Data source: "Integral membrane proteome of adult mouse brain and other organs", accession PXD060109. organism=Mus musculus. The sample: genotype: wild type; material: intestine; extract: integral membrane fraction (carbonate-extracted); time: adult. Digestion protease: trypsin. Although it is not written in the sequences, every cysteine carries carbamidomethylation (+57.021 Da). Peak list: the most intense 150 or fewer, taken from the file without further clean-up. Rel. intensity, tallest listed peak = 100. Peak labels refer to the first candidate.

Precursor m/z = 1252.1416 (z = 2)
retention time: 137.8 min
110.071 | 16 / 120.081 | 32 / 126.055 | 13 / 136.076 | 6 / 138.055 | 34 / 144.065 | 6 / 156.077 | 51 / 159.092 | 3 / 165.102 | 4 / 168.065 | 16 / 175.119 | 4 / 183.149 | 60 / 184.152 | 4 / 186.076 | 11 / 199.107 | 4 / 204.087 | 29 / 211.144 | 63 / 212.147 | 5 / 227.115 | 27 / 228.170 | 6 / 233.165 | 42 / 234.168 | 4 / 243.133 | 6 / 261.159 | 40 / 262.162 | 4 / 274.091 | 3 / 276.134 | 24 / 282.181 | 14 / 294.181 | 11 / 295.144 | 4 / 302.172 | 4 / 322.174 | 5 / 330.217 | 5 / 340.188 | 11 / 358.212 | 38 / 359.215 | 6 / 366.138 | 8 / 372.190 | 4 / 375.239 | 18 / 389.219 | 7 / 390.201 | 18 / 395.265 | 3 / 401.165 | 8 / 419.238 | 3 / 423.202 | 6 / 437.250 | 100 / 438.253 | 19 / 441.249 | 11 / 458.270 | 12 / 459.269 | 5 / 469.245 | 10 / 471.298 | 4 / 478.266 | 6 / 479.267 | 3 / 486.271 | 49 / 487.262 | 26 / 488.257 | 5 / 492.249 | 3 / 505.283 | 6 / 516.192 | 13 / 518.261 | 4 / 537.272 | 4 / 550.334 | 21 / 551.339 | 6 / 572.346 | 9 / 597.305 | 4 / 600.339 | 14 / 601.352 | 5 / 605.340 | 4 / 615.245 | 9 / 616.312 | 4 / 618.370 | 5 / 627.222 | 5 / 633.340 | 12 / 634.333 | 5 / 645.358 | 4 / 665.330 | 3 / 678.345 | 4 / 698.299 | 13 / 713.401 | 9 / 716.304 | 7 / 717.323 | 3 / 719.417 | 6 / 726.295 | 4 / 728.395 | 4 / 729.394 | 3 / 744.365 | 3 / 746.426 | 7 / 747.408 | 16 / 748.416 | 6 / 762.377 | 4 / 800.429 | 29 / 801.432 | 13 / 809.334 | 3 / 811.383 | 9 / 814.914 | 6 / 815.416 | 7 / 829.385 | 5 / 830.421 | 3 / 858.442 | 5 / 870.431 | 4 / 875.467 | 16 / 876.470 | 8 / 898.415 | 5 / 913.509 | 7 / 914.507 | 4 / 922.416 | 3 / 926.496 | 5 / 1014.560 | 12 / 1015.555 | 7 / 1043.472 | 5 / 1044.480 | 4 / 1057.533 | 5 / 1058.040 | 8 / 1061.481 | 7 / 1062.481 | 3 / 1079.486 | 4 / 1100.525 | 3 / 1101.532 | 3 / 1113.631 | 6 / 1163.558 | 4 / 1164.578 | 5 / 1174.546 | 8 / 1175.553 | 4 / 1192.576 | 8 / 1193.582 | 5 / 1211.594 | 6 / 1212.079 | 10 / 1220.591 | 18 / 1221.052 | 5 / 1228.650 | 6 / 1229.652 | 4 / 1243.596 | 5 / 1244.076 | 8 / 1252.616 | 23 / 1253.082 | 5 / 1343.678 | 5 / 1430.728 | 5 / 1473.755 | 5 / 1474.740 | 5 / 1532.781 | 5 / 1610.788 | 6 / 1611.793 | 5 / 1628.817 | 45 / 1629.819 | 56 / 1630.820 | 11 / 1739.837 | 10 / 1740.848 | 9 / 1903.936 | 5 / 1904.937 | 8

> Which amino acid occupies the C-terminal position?
Histidine [H].

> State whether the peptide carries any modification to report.
No.

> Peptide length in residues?
22 residues long.

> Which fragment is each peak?
110.071 is Imm-H | 120.081 is Imm-F | 136.076 is Imm-Y | 156.077 is y1 | 183.149 is internal PI-CO | 184.152 is internal PI-CO+i | 199.107 is internal PT | 211.144 is internal PI | 212.147 is internal PI+i | 227.115 is y2 | 233.165 is a2 | 234.168 is a2+i | 243.133 is internal LE | 261.159 is b2 | 262.162 is b2+i | 276.134 is internal FQ | 282.181 is internal PLA | 302.172 is internal TIS | 322.174 is internal LEP-H2O | 340.188 is internal LEP | 358.212 is internal PIF | 359.215 is internal PIF+i | 372.190 is b3-H2O | 389.219 is internal IFQ | 390.201 is b3 | 395.265 is internal LPLA | 401.165 is internal PTSD | 419.238 is y4-H2O | 437.250 is y4 | 438.253 is y4+i | 469.245 is b4-H2O | 486.271 is internal PIFQ | 487.262 is b4 | 516.192 is internal PTSDD | 550.334 is y5 | 551.339 is y5+i | 572.346 is a5 | 600.339 is b5 | 713.401 is y6 | 719.417 is a6 | 747.408 is b6 | 748.416 is b6+i | 800.429 is y7 | 801.432 is y7+i | 814.914 is y15^2 | 815.416 is y15^2+i | 858.442 is b7-NH3 | 870.431 is y16-NH3^2 | 875.467 is b7 | 876.470 is b7+i | 913.509 is y8 | 914.507 is y8+i | 1014.560 is y9 | 1015.555 is y9+i | 1057.533 is y19^2 | 1058.040 is y19^2+i | 1113.631 is y10 | 1228.650 is y11 | 1229.652 is y11+i | 1343.678 is y12 | 1430.728 is y13 | 1610.788 is y15-H2O | 1611.793 is y15-H2O+i | 1628.817 is y15 | 1629.819 is y15+i | 1630.820 is y15+2i | 1739.837 is y16-NH3 | 1740.848 is y16-NH3+i | 1903.936 is y17 | 1904.937 is y17+i

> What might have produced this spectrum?
FLEPIFQPTSDDVTISYLPLAH (0.99)

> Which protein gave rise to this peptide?
Long-chain-fatty-acid--CoA ligase 5 (Acsl5, Q8JZR0), residues 288 to 309.

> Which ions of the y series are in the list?
y1, y2, y4, y5, y6, y7, y8, y9, y10, y11, y12, y13, y15, y17 and y19.

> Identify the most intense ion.
The peak at m/z 437.250 comes from y4, that is, the last 4 residues (PLAH), charge 1+.